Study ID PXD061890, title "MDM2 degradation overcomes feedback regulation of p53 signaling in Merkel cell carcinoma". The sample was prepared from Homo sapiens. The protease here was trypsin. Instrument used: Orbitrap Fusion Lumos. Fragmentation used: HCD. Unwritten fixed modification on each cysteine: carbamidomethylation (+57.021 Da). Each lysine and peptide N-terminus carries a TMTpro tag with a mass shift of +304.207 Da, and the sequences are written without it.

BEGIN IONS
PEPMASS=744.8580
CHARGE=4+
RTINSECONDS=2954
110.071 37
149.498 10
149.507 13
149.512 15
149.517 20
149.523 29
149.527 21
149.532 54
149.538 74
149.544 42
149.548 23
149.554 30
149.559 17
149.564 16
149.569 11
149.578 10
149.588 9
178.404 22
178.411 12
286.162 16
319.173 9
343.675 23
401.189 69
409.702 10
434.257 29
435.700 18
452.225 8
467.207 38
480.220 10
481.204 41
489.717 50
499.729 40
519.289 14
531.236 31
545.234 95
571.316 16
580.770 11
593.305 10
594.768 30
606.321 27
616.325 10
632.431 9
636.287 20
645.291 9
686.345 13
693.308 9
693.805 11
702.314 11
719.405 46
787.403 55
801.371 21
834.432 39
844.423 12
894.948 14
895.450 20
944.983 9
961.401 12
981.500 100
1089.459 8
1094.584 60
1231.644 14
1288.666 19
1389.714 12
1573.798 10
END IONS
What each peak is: 319.173 [y3], 519.289 [y5], 606.321 [y6], 719.405 [y7], 834.432 [y8], 981.500 [y9], 1094.584 [y10], 1231.644 [y11], 616.325 [y11(2+)], 1288.666 [y12], 1389.714 [y13], 1573.798 [y15], 787.403 [y15(2+)], 844.423 [y16(2+)], 894.948 [y17(2+)], 434.257 [b1], 571.316 [b2], 286.162 [b2(2+)], 686.345 [b3], 343.675 [b3(2+)], 801.371 [b4], 401.189 [b4(2+)], 961.401 [b5], 481.204 [b5(2+)], 1089.459 [b6], 545.234 [b6(2+)], 594.768 [b7(2+)], 645.291 [b8(2+)], 702.314 [b9(2+)], 636.287 [b8-H2O(2+)], 693.308 [b9-H2O(2+)], 693.805 [b9-NH3(2+)], 480.220 [internal PSTGH], 593.305 [internal PSTGHL], 110.071 [H immonium], 895.450 [y17(2+) iso1]
Sequence: EHDDCQVTNPSTGHLFDLSSLSGR (prob. 99%)
Modified residues: only the fixed ones
Molecular formula: C118[13C]7H195N35[15N]2O45S
Theoretical neutral mass: 2975.4004 Da
Precursor error: +0.8 ppm
Explained intensity: 59%
Bond coverage: 19 of 23
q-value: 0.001
Stretches of unproven order: P10-S11, S20-L21, S22-R24